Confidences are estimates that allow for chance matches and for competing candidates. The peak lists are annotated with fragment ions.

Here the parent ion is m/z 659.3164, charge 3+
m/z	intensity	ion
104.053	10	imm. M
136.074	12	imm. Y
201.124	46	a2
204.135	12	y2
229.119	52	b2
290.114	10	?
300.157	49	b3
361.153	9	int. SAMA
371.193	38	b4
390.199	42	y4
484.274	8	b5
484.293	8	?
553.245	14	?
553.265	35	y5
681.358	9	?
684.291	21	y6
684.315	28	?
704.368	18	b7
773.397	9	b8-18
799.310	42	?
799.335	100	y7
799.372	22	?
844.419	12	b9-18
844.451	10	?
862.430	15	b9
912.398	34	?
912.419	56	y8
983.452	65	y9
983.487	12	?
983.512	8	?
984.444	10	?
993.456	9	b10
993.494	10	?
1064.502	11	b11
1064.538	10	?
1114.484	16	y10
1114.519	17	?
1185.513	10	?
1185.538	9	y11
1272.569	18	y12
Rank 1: DLAALGYSAMAIDMYGEGK [99%]
Chemical formula: C86H134N20O29S2
Calculated monoisotopic mass: 1974.9067 Da
Precursor mass error: +10.5 ppm
Intensity explained: 73%
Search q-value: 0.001
Precursor neutral mass: 1974.927 Da

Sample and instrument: Derived from Pseudomonas syringae. Proteins were proteolysed with trypsin. The peptides were measured on TripleTOF 5600.